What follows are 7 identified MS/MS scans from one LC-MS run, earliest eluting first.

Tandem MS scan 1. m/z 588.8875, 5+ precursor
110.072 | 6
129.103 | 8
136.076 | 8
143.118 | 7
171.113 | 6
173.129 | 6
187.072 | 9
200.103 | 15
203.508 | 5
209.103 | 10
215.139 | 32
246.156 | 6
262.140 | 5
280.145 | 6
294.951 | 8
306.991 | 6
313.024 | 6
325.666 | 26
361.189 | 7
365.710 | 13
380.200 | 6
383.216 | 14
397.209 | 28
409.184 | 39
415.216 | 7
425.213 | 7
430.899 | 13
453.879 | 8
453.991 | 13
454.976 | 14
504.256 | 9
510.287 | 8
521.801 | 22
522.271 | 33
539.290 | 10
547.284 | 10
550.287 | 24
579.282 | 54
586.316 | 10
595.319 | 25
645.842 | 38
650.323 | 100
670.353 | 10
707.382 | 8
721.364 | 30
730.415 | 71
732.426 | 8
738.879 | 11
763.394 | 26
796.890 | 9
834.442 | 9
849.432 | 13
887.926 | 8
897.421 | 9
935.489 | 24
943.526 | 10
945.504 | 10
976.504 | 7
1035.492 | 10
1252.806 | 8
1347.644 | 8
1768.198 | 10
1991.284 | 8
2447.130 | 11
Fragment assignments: {"y2": 246.156, "y3": 383.216, "y6": 730.415, "y6++": 365.710, "y8": 943.526, "y9++": 521.801, "y10++": 595.319, "y10+++": 397.209, "y11++": 645.842, "y11+++": 430.899, "y13++": 738.879, "b2": 209.103, "b3": 280.145, "b4": 409.184, "b5": 522.271, "b6": 650.323, "b6++": 325.666, "b7": 721.364, "b7++": 361.189, "b8": 849.432, "b8++": 425.213, "b10": 1035.492, "y16-H2O++": 887.926, "b5-H2O": 504.256, "int(GL-CO)": 143.118, "int(GL)": 171.113, "int(EG)": 187.072, "int(QA)": 200.103, "imm(H)": 110.072}
Candidates:
1) HAAELQAQEGLSNDGETM(ox)VNVPHIHAR | near certain
Matched intensity: 59%; Protein match: DNA helicase MCM8 (MCM8, Q9UJA3)

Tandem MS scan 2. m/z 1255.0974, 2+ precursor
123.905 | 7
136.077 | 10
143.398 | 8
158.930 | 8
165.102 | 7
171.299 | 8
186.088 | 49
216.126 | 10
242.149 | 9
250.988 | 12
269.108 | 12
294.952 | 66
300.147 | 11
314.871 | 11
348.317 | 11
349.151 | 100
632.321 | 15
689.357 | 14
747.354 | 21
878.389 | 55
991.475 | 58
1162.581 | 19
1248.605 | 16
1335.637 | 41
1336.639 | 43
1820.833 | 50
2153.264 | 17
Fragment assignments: {"y5": 632.321, "y6": 747.354, "y7": 878.389, "y8": 991.475, "y11": 1248.605, "y12": 1335.637, "y16": 1820.833, "b2": 186.088, "b3": 349.151, "b6": 689.357, "int(IQ)": 242.149, "imm(Y)": 136.077, "y12 iso1": 1336.639}
Candidates:
1) ANYIQVNNEQSSGIIMDEEVQK | very likely
Matched intensity: 70%; Protein match: DNA helicase MCM9 (MCM9, Q9NXL9)

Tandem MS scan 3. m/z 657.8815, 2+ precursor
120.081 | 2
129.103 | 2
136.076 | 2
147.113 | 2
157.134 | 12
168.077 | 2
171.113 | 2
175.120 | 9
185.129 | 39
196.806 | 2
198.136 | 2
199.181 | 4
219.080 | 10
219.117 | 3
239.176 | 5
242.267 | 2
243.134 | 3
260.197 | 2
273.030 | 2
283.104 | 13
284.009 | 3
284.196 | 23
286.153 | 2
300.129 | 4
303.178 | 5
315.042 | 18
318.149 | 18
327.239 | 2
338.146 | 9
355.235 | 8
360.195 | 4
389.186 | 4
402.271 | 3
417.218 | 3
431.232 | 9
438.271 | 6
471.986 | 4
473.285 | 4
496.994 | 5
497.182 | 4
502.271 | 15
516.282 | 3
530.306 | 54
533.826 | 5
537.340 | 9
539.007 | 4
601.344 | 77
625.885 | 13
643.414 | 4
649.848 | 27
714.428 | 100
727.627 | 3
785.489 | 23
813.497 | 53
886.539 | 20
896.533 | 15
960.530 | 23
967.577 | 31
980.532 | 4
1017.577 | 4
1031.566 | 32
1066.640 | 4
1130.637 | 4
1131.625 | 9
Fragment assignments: {"y1": 175.120, "y2": 303.178, "y4": 473.285, "y5": 530.306, "y8": 813.497, "y9": 960.530, "y10": 1031.566, "y10++": 516.282, "y11": 1130.637, "b2": 185.129, "b3": 284.196, "b4": 355.235, "b5": 502.271, "b6": 601.344, "b7": 714.428, "y2-NH3": 286.153, "y9-CH4SO": 896.533, "y10-CH4SO": 967.577, "y11-CH4SO": 1066.640, "b5-CH4SO": 438.271, "b6-CH4SO": 537.340, "a2": 157.134, "a4": 327.239, "prec-CH4SO++": 625.885, "int(AV)": 171.113, "int(AM(ox))": 219.080, "int(VAM(ox))": 318.149, "int(M(ox)VL)": 360.195, "int(AVAM(ox))": 389.186, "int(VAM(ox)V)": 417.218, "int(AM(ox)VL)": 431.232}
Candidates:
1) LAVAM(ox)VLAGGIQR | near certain
Matched intensity: 75%; Protein match: DNA helicase MCM9 (MCM9, Q9NXL9)

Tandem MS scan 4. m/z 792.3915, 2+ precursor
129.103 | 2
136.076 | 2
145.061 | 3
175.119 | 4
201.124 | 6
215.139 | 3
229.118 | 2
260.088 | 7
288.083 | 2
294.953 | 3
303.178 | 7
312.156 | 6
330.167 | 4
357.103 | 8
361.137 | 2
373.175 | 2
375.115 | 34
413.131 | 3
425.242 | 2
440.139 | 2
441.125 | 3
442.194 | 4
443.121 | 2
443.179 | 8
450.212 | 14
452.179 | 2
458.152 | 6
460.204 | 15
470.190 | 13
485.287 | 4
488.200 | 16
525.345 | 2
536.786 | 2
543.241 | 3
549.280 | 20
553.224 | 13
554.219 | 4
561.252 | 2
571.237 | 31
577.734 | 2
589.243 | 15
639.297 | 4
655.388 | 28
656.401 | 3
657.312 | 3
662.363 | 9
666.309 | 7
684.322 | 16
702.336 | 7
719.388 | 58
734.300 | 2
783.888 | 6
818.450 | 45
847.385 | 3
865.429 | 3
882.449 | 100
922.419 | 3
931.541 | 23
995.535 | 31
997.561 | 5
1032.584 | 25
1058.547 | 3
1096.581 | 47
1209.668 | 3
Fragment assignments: {"y1": 175.119, "y2": 303.178, "y3": 450.212, "y4": 549.280, "y5": 662.363, "y6": 719.388, "y7": 882.449, "y8": 995.535, "y9": 1096.581, "y10": 1209.668, "b2": 145.061, "b3": 260.088, "b4": 375.115, "b5": 488.200, "b6": 589.243, "b7": 702.336, "b9": 922.419, "y4-CH4SO": 485.287, "y6-CH4SO": 655.388, "y7-CH4SO": 818.450, "y7-NH3": 865.429, "y8-CH4SO": 931.541, "y9-CH4SO": 1032.584, "b4-H2O": 357.103, "b5-H2O": 470.190, "b6-H2O": 571.237, "b7-H2O": 684.322, "b8-H2O": 847.385, "a5": 460.204, "a6": 561.252, "int(DL-CO)": 201.124, "int(LT)": 215.139, "int(DL)": 229.118, "int(GDD)": 288.083, "int(DLT-H2O)": 312.156, "int(DLT)": 330.167, "imm(Y)": 136.076}
Candidates:
1) SGDDLTIYGIVM(ox)QR | near certain
Matched intensity: 86%; Protein match: DNA helicase MCM9 (MCM9, Q9NXL9)

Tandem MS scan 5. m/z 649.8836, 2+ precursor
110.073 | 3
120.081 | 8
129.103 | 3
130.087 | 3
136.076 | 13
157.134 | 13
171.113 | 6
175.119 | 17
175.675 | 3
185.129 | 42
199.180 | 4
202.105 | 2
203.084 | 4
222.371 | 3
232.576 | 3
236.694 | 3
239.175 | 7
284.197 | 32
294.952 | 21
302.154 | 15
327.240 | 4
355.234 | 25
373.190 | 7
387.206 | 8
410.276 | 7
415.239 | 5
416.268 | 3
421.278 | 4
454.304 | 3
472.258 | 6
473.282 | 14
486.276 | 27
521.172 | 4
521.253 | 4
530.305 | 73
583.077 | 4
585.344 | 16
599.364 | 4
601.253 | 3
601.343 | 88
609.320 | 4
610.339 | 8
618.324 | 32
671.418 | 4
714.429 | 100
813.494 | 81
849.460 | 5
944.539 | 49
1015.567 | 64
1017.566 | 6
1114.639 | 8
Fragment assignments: {"y1": 175.119, "y4": 473.282, "y5": 530.305, "y6": 601.343, "y7": 714.429, "y8": 813.494, "y9": 944.539, "y10": 1015.567, "y11": 1114.639, "b2": 185.129, "b3": 284.197, "b4": 355.234, "b5": 486.276, "b6": 585.344, "a2": 157.134, "a4": 327.240, "int(AV)": 171.113, "int(AM)": 203.084, "int(VAM)": 302.154, "int(AVAM)": 373.190, "int(AMVL)": 415.239}
Candidates:
1) LAVAMVLAGGIQR | near certain
Matched intensity: 79%; Protein match: DNA helicase MCM9 (MCM9, Q9NXL9)

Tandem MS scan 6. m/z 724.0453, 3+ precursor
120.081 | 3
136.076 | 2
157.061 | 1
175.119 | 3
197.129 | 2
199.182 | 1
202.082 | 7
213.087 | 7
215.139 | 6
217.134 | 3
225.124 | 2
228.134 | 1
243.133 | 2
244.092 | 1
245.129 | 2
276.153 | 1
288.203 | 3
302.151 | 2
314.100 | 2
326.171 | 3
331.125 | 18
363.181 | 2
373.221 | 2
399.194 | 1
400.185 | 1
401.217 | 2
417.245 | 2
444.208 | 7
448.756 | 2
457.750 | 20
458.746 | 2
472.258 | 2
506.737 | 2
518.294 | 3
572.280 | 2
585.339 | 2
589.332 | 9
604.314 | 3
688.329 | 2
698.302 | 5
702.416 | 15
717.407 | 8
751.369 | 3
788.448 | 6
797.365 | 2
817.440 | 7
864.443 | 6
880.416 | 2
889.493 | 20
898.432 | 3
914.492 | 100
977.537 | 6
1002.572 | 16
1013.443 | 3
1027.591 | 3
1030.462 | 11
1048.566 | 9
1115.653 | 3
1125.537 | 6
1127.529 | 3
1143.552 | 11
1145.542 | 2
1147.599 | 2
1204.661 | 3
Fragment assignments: {"y1": 175.119, "y2": 288.203, "y3": 417.245, "y4": 518.294, "y5": 589.332, "y6": 702.416, "y7": 817.440, "y8": 914.492, "y8++": 457.750, "b2": 243.133, "b10": 1030.462, "b11": 1143.552, "b2-H2O": 225.124, "b3-H2O": 326.171, "b7-H2O": 698.302, "b8-H2O": 797.365, "b10-NH3": 1013.443, "b11-H2O": 1125.537, "a2": 215.139, "int(PD)": 213.087, "int(NL)": 228.134, "int(EGG)": 244.092, "int(EVTN)": 444.208}
Candidates:
1) ELTEGGEVTNLIPDIATELR | near certain
Matched intensity: 58%; Protein match: DNA helicase MCM8 (MCM8, Q9UJA3)

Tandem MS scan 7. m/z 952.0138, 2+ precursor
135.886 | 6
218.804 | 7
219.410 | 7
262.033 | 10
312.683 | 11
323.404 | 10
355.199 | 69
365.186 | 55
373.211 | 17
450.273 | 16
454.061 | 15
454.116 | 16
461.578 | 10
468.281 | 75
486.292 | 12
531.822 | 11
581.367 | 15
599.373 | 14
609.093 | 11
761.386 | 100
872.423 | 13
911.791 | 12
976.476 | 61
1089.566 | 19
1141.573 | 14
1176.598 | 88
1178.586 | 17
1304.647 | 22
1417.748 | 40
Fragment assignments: {"y3": 365.186, "y7": 761.386, "y9": 976.476, "y10": 1089.566, "y11": 1176.598, "y12": 1304.647, "y13": 1417.748, "b4": 373.211, "b5": 486.292, "b6": 599.373, "y8-NH3": 872.423, "b4-H2O": 355.199, "b5-H2O": 468.281, "b6-H2O": 581.367}
Candidates:
1) SALTILQSLSQPEAVSMK | very likely
Matched intensity: 78%; Protein match: DNA helicase MCM9 (MCM9, Q9NXL9)

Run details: Sample origin: Homo sapiens. The peptides come from proteins digested with trypsin. The fragmentation method was HCD.